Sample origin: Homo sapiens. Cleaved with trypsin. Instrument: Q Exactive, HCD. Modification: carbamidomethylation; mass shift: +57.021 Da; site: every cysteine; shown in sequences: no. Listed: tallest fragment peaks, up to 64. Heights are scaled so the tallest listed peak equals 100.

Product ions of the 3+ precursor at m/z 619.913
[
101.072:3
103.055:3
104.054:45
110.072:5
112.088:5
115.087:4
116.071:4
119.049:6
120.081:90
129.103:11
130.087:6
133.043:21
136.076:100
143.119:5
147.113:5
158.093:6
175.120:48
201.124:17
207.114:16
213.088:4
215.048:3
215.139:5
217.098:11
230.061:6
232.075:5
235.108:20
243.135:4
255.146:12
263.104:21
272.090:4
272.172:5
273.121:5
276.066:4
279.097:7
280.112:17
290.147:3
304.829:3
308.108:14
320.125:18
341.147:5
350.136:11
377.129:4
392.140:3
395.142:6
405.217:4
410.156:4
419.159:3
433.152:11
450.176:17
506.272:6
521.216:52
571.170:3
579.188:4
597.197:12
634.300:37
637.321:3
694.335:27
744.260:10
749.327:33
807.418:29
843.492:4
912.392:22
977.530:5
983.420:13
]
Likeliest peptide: CFSSDFMAYDIACDR 0.99
Modifications: only the fixed ones
Calculated mass: 1856.7168 Da
Explained intensity: 71%
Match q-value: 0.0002
Neutral mass: 1856.717 Da
Residues whose order the peaks leave open: C1-F2, S4-D5, F6-M7
Assignments:
ion	m/z
y1	175.120
y2	290.147
y3	450.176
y4	521.216
y5	634.300
y6	749.327
y7	912.392
y8	983.420
b2	308.108
b3	395.142
b5	597.197
y1-NH3	158.093
y2-NH3	273.121
y3-NH3	433.152
b3-H2O	377.129
b5-H2O	579.188
a1	133.043
a2	280.112
int FS-CO	207.114
int FS-H2O	217.098
int AC	232.075
int FS	235.108
int CD	276.066
int YD	279.097
int SDF	350.136
imm M	104.054
imm R-NH3	112.088
imm F	120.081
imm Y	136.076
Likely also present: FDGILGMAYPR/2 at m/z 620.31, with b2 263.104, y2 272.172, b3 320.125, y4 506.272, y6 694.335, y7 807.418, y9 977.530